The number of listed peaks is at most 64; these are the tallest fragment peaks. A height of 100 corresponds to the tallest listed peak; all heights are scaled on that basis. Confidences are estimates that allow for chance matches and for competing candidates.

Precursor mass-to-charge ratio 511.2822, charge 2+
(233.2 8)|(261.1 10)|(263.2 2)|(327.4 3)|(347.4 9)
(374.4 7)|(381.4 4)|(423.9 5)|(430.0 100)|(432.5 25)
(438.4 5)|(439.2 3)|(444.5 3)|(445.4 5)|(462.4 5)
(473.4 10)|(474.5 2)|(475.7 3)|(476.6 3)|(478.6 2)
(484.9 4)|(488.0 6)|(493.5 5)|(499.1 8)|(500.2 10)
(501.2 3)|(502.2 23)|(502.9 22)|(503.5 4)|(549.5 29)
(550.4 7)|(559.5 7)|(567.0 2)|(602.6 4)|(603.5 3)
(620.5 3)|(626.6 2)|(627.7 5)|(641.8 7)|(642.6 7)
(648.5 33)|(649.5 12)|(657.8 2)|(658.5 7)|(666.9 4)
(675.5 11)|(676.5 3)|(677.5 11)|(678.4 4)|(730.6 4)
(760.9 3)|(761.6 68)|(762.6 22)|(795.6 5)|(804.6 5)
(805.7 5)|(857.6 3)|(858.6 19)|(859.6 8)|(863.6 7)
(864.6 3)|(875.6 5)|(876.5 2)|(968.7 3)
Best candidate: YPLVSDISK (99%)
Modifications: none
Molecular formula: C47H76N10O15
Calculated monoisotopic mass: 1020.5492 Da
Mass error: +0.7 ppm
Intensity explained: 64%
Bond coverage: 7 of 8
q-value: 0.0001
Precursor neutral mass: 1020.550 Da
Order taken from the database: I7-S8
Peak assignments:
y8^2: 430.0
y7: 761.6
y6: 648.5
y5: 549.5
parent-18^2: 502.2
y7 iso1: 762.6
y8: 858.6
y6 iso1: 649.5
b6: 675.5
b4: 473.4
b2: 261.1
y3: 347.4
y8 iso1: 859.6
a2: 233.2
y5 iso1: 550.4
b3: 374.4
y4: 462.4
b8: 875.6
y7^2: 381.4
b6 iso1: 676.5
b8-18: 857.6
y4-18: 444.5
b4 iso1: 474.5
b8 iso1: 876.5

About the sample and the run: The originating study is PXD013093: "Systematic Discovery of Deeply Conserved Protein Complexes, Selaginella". This sample is of Selaginella moellendorffii origin. Recorded for this sample: run type: fraction series; material: green tissue; extract: native protein extract, size exclusion chromatography; fraction: SEC fraction 26. The protease used was trypsin. Recorded on Orbitrap Fusion Lumos. Fragment masses are of low resolution, good to about 0.5 m/z.